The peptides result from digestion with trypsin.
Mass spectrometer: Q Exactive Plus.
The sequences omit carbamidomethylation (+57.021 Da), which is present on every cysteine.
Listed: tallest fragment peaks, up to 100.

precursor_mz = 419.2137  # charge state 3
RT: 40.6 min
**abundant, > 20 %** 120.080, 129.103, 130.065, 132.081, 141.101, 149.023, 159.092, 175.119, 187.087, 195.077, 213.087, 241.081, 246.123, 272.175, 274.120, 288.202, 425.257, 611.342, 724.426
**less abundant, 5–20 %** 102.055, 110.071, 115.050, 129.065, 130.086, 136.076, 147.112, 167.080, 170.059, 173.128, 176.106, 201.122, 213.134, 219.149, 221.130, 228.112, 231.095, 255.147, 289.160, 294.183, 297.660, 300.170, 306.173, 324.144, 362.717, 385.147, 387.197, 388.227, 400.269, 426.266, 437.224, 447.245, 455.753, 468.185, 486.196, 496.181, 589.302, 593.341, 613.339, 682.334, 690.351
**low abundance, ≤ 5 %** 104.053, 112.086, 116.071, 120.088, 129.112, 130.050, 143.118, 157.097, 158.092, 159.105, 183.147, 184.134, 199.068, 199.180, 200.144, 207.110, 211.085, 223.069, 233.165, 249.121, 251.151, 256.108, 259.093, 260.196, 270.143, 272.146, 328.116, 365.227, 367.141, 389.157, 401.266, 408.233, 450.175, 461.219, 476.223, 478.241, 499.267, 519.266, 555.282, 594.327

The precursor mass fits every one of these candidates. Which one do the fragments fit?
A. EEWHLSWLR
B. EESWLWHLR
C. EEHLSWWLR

B, that is, EESWLWHLR.

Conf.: near certain, 99%
Labelled peaks: 159.092 imm W | 611.342 y4 | 425.257 y3 | 724.426 y5 | 246.123 internal-SW-CO | 274.120 internal-SW | 175.119 y1 | 241.081 b2-H2O | 272.175 internal-WL-CO | 288.202 y2 | 102.055 a1 | 110.071 imm H | 231.095 a2 | 300.170 internal-WL | 213.134 y3++ | 362.717 y5++ | 447.245 y6-NH3++ | 306.173 y4++ | 297.660 y4-NH3++ | 324.144 internal-WH | 455.753 y6++ | 408.233 y3-NH3 | 158.092 y1-NH3 | 499.267 y7++ | 256.108 internal-SW-H2O | 328.116 b3-H2O | 112.086 imm R-NH3 | 251.151 internal-HL | 259.093 b2 | 129.112 imm R | 555.282 y8-NH3++